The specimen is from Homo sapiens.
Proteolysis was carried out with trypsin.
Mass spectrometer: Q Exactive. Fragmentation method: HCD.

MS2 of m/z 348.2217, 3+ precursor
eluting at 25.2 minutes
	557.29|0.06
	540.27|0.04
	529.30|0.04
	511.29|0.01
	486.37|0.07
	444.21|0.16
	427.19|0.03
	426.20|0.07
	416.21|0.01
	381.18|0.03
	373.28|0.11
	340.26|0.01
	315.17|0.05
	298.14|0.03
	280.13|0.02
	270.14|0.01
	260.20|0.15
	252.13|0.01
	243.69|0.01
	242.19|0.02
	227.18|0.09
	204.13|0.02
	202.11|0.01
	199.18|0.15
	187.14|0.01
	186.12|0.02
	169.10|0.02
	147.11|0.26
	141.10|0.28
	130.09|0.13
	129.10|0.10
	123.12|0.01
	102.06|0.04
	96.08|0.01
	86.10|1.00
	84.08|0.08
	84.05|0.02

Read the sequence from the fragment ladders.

Precursor m/z = 348.2217, charge = 3+, neutral mass = 1041.643 Da.

The y ions, taken from the C-terminus, build up from water plus a proton (19.018):
y1 147.11: +128.09 = K
y2 260.20: +113.09 = L/I
y3 373.28: +113.08 = L/I
y4 486.37: +113.09 = L/I
Whole peptide (MH+) minus the last y ion: 556.28 = an unread stretch

b ladder (N-terminus first), start = proton (1.007):
b1 186.12: +185.11 = K with the terminal +57.02
b2 315.17: +129.05 = E
b3 444.21: +129.04 = E
b4 557.29: +113.08 = L/I

Assigned peptide [Carbamidomethyl]-KEEILLIK, theoretical mass 1041.643 Da. These steps cannot tell L from I.

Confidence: fairly high
Identified fragments: 84.05 = E-H2O immonium | 84.08 = K-NH3 immonium | 86.10 = L/I immonium | 102.06 = E immonium | 129.10 = y1-H2O | 130.09 = y1-NH3 | 147.11 = y1 | 186.12 = b1 | 187.14 = y3²⁺ | 199.18 = IL-CO internal | 227.18 = IL internal | 242.19 = y2-H2O | 243.69 = y4²⁺ | 260.20 = y2 | 270.14 = b4-H2O²⁺ | 298.14 = b2-NH3 | 315.17 = b2 | 340.26 = ILL internal | 373.28 = y3 | 416.21 = a3 | 426.20 = b3-H2O | 444.21 = b3 | 486.37 = y4 | 529.30 = a4 | 540.27 = b4-NH3 | 557.29 = b4